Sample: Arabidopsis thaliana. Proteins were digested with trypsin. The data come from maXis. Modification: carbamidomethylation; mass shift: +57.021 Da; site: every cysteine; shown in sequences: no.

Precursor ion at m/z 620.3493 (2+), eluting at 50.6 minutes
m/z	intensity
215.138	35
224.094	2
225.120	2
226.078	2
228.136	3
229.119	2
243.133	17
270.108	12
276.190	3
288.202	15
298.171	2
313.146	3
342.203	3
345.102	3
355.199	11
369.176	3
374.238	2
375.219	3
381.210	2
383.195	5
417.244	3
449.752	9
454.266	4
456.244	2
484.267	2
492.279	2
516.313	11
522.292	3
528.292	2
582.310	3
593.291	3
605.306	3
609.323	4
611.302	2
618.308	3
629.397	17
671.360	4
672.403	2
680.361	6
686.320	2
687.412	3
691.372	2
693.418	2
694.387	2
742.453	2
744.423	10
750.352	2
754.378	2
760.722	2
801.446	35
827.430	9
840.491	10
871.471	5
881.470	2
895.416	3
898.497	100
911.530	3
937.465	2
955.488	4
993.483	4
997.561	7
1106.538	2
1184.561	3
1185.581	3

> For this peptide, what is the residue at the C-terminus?
Arginine, R.

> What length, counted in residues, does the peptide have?
11 residues long.

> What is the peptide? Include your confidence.
1. ELVPGDIVELR (99%)

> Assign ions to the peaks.
- y2, 288.202
- y3, 417.244
- y4, 516.313
- y5, 629.397
- y6, 744.423
- y7, 801.446
- y8, 898.497
- y8^2, 449.752
- y9, 997.561
- b2, 243.133
- b3, 342.203
- b6, 611.302
- y8-NH3, 881.470
- b2-H2O, 225.120
- b6-H2O, 593.291
- a2, 215.138
- internal-DI, 229.119
- internal-PGD, 270.108
- internal-VPGD, 369.176